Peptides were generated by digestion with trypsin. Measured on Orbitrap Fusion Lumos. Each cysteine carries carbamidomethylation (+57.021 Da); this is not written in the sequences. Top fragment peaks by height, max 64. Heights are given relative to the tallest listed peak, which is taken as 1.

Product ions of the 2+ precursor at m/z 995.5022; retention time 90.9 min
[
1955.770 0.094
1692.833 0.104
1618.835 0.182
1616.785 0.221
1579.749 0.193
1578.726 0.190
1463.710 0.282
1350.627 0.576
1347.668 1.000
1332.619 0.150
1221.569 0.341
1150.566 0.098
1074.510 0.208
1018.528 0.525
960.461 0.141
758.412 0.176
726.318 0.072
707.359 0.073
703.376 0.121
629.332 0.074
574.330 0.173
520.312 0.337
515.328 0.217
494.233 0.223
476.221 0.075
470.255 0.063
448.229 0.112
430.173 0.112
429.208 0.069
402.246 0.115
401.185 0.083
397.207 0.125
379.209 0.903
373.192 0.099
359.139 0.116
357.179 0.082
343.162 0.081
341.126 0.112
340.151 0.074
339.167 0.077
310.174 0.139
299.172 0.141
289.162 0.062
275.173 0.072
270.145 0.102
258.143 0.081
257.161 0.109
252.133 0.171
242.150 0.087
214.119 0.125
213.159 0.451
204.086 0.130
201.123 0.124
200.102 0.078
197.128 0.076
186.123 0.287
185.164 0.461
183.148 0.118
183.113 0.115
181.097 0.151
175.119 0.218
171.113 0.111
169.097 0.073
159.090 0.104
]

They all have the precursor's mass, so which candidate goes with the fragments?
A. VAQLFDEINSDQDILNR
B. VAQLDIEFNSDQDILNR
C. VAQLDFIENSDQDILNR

(B)

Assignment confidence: very high, 99%
Ion assignments: 171.113 is b2+ | 175.119 is y1+ | 289.162 is y2+ | 299.172 is b3+ | 357.179 is internal-QLD | 402.246 is y3+ | 515.328 is y4+ | 758.412 is y6+ | 960.461 is y8+ | 1074.510 is y9+ | 1221.569 is y10+ | 1332.619 is y11-H2O+ | 1350.627 is y11+ | 1463.710 is y12+ | 1578.726 is y13+